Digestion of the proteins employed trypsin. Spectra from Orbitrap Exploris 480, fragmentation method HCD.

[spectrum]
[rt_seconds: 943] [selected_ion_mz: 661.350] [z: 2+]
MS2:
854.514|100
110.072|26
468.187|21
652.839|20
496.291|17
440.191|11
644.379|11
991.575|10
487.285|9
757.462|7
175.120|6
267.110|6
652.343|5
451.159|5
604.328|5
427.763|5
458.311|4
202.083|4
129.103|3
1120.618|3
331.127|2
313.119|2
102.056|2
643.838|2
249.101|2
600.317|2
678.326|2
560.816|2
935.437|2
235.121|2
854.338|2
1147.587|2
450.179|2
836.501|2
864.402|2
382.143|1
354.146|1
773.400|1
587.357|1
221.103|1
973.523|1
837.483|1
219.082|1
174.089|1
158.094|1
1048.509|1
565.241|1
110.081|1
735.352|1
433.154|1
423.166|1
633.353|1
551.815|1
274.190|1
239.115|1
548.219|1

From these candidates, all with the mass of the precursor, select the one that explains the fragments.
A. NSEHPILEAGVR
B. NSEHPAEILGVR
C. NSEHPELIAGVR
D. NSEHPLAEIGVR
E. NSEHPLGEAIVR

E fits best. Matched b and y ions per candidate: 18 for A, 16 for B, 16 for C, 18 for D and 22 for E.

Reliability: confident
Explained peaks:
102.056 → imm. E
110.072 → imm. H
158.094 → y1-NH3
174.089 → a2
175.120 → y1
202.083 → b2
235.121 → int(HP)
239.115 → int(EH-CO)
249.101 → int(EH-H2O)
267.110 → int(EH)
274.190 → y2
313.119 → b3-H2O
331.127 → b3
354.146 → int(SEH)
427.763 → y8++
440.191 → a4
450.179 → b4-H2O
451.159 → b4-NH3
458.311 → y4
468.187 → b4
487.285 → y9-H2O++
496.291 → y9++
548.219 → b5-NH3
551.815 → y10-H2O++
560.816 → y10++
565.241 → b5
587.357 → y5
604.328 → y11++
644.379 → y6
652.343 → prec-H2O++
652.839 → prec-NH3++
678.326 → b6
735.352 → b7
757.462 → y7
836.501 → y8-H2O
837.483 → y8-NH3
854.514 → y8
935.437 → b9
991.575 → y9
1048.509 → b10
1120.618 → y10
1147.587 → b11